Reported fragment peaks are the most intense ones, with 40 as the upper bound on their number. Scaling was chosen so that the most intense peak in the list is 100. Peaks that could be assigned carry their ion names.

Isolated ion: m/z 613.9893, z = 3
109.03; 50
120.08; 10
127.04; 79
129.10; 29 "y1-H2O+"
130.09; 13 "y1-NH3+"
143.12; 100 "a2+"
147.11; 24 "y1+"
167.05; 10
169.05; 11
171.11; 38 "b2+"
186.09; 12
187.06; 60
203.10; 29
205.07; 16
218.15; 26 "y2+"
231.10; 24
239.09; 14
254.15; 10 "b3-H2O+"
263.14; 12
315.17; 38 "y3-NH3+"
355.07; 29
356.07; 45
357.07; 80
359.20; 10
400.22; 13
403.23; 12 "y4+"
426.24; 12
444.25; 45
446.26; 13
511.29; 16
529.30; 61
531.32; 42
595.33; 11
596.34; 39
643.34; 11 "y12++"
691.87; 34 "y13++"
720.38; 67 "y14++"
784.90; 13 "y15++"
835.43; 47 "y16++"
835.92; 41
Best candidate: AVTEGPAAVRDQLEANAK [fairly confident, 90%]
Modifications: none
Elemental formula: C77H130N24O28
Mass error: -1.4 ppm
Intensity explained: 37%
Bond coverage: 8 of 17
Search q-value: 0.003
Protein match: 5-methyltetrahydropteroyltriglutamate--homocysteine S-methyltransferase (AFUA_4G07360, Q4WNY2)
Order not fixed by the main ion series: A1-V2, A7-E14, A15-N16

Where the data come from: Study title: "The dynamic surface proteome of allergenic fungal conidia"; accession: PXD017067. enzyme=trypsin. Run on Q Exactive.